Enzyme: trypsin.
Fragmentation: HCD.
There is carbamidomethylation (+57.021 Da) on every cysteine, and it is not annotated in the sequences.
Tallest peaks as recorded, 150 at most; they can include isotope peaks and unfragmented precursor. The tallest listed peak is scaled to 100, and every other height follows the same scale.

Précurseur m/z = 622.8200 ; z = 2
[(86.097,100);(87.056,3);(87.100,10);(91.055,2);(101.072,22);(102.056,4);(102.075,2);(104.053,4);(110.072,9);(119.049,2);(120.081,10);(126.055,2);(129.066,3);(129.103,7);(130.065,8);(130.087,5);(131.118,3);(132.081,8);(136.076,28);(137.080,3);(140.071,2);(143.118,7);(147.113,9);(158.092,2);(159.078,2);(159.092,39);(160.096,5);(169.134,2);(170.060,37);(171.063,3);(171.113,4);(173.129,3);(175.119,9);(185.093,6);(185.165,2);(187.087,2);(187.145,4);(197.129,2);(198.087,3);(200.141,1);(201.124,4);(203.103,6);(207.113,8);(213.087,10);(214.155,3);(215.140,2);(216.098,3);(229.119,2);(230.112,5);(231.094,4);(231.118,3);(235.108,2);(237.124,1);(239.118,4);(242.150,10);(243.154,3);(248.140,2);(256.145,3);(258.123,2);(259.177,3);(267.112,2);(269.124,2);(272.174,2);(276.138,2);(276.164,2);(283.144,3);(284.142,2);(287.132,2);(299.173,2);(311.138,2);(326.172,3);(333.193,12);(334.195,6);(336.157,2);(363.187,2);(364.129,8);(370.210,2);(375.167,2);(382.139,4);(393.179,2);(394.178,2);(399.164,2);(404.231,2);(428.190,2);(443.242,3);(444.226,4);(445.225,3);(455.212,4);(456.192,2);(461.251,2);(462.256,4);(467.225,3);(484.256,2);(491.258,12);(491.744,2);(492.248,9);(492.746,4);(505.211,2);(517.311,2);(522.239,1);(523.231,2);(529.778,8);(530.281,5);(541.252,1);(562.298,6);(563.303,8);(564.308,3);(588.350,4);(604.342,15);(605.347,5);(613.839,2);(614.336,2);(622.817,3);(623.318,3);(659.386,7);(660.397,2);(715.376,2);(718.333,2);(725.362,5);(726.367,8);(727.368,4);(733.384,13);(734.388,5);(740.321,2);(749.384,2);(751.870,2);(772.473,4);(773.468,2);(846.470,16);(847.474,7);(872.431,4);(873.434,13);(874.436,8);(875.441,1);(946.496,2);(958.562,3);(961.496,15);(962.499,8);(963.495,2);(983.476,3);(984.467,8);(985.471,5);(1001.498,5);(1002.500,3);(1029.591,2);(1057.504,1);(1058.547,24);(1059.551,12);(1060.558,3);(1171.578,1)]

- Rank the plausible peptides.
  WPDLELSQTR - 99%

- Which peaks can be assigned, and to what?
  y1+ = 175.12, y2+ = 276.16, y4+ = 491.26, y5+ = 604.34, y6+ = 733.38, y7+ = 846.47, y8+ = 961.50, y9+ = 1058.55, y9++ = 529.78, b2+ = 284.14, b3+ = 399.16, y1-NH3+ = 158.09, y6-H2O+ = 715.38, a2+ = 256.15, parent++ = 622.82, internal-PDL = 326.17, internal-PDLE = 455.21, Imm-L/I = 86.10, Imm-Q = 101.07, Imm-E = 102.06, Imm-W = 159.09, Imm-L/I isotope = 87.10, Imm-Q isotope = 102.08, Imm-W isotope = 160.10, y9++ isotope = 530.28, y5+ isotope = 605.35, parent++ isotope = 623.32, y6+ isotope = 734.39, y7+ isotope = 847.47, y8+ isotope = 962.50, y8+ 2nd isotope = 963.50, y9+ isotope = 1059.55, y9+ 2nd isotope = 1060.56
Likely co-fragmented peptide: AGIQFYTQWK [z=2] - b2+ = 129.07, y1+ = 147.11, b3+ = 242.15, y2+ = 333.19, b4+ = 370.21, y3+ = 461.25, y4+ = 562.30, y5+ = 725.36, y6+ = 872.43